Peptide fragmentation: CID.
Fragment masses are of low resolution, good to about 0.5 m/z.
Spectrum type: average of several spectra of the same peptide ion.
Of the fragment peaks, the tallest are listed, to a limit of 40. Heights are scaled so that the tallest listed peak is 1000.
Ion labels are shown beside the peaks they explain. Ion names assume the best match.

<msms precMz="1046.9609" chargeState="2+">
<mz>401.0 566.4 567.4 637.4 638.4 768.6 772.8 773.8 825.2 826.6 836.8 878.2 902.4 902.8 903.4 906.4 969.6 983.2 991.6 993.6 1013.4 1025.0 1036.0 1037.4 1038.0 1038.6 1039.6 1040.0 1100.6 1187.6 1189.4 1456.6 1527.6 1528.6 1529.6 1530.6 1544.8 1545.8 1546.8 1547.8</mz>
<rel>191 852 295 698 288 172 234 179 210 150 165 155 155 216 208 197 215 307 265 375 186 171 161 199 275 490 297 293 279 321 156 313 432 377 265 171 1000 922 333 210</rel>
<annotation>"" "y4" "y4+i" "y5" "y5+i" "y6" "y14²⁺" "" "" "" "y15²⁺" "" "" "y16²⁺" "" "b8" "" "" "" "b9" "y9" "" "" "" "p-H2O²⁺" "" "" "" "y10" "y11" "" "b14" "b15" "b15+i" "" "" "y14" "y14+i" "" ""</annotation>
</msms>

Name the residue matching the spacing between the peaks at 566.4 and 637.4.
The interval measures 71.0 and matches alanine (A), residue mass 71.0.

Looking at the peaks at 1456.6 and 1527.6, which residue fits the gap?
The peaks are 71.0 apart, matching alanine (A) with residue mass 71.0.

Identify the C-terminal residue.
That is arginine (R).

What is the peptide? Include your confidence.
1. SAMMQPM[Oxidation]ISSGMGMAPFFR [98%]

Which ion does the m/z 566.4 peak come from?
The ion y4 accounts for m/z 566.4: the last 4 residues (PFFR), charge 1+.

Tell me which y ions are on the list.
y4, y5, y6, y9, y10, y11, y14, y15 and y16.

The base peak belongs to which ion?
mz=1544.8; ion=y14; description=the last 14 residues (PMISSGMGMAPFFR), charge 1+

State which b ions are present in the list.
b8, b9, b14 and b15.